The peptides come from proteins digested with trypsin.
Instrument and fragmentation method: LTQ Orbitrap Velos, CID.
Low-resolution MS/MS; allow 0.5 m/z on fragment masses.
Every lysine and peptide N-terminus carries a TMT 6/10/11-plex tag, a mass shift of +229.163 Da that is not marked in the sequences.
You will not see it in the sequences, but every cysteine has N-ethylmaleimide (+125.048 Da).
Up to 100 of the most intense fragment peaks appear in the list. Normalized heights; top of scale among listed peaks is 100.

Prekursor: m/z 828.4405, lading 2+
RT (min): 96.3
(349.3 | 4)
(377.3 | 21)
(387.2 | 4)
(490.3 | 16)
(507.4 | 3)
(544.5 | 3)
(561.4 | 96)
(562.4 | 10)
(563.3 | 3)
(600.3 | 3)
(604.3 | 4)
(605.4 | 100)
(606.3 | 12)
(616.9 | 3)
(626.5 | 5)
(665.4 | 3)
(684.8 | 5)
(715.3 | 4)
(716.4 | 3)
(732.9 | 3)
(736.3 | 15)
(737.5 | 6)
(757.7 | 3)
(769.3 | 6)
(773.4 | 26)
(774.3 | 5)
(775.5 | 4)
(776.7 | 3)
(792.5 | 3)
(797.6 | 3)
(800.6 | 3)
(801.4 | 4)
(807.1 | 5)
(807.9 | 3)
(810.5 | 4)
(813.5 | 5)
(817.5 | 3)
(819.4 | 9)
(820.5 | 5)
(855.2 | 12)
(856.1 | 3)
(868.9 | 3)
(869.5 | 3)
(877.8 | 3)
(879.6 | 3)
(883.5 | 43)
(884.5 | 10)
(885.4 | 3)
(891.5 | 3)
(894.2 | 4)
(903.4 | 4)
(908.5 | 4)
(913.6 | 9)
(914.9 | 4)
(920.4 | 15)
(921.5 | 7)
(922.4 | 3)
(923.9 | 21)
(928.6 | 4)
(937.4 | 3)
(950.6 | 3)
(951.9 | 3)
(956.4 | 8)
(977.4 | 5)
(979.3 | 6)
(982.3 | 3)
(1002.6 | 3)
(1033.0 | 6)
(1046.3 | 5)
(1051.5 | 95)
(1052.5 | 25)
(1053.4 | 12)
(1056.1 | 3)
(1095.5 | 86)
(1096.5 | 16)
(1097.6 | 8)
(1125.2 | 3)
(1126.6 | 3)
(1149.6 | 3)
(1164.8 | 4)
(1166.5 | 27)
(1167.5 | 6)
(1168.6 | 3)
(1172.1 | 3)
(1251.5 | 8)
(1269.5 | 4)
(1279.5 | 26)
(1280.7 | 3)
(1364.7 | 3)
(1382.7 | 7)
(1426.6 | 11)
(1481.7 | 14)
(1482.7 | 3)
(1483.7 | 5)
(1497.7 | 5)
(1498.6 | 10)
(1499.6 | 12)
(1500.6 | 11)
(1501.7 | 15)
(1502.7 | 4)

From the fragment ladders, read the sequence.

The 2+ precursor at m/z 828.4405 corresponds to a neutral mass of 1654.866 Da.

From a start of water plus a proton (19.018), the y ions read from the C-terminal end:
y(n) 387.2: +368.2 = a gap, not read here
y(n) 561.4: +174.2 = a mass that would fit S + S
y(n) 773.4: +212.0 = tentatively D + P, or L/I + V, order unknown
y(n) 920.4: +147.0 = F
y(n) 1051.5: +131.1 = M
y(n) 1166.5: +115.0 = D
y(n) 1279.5: +113.0 = L/I
Last y ion to MH+: 376.4 = F with the terminal +229.16

The b ions, taken from the N-terminus, build up from a proton (1.007):
b1 377.3: +376.3 = F with the terminal +229.16
b2 490.3: +113.0 = L/I
b3 605.4: +115.1 = D
b4 736.3: +130.9 = M
b5 883.5: +147.2 = F
b7 1095.5: +212.0 = tentatively D + P, or L/I + V, order unknown
b9 1269.5: +174.0 = a mass that would fit S + S
b10 1382.7: +113.2 = L/I
b11 1481.7: +99.0 = V
Difference between MH+ less water and the last b ion: 156.2 = R

These steps get as far as FLDMF[212.0 Da][174.0 Da]LVR, leaving the gaps open. I and L are not distinguished.

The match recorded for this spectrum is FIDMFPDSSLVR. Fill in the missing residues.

The gap of 212.0 is PD, calculated 212.080.
The gap of 174.0 is SS, calculated 174.064.
Its calculated mass is 1654.859 Da, and the precursor gives 1654.866.

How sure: 0.99
Peaks accounted for:
  387.2 y3
  561.4 y5
  773.4 y7
  920.4 y8
  1051.5 y9
  1166.5 y10
  1279.5 y11
  377.3 b1
  490.3 b2
  605.4 b3
  736.3 b4
  883.5 b5
  1095.5 b7
  1269.5 b9
  1382.7 b10
  1481.7 b11
  1149.6 y10-NH3
  1251.5 b9-H2O
  1364.7 b10-H2O
  349.3 a1
  819.4 prec-H2O²⁺
  562.4 y5 iso1
  606.3 b3 iso1
  737.5 b4 iso1
  774.3 y7 iso1
  884.5 b5 iso1
  921.5 y8 iso1
  1052.5 y9 iso1
  1096.5 b7 iso1
  1167.5 y10 iso1
  1482.7 b11 iso1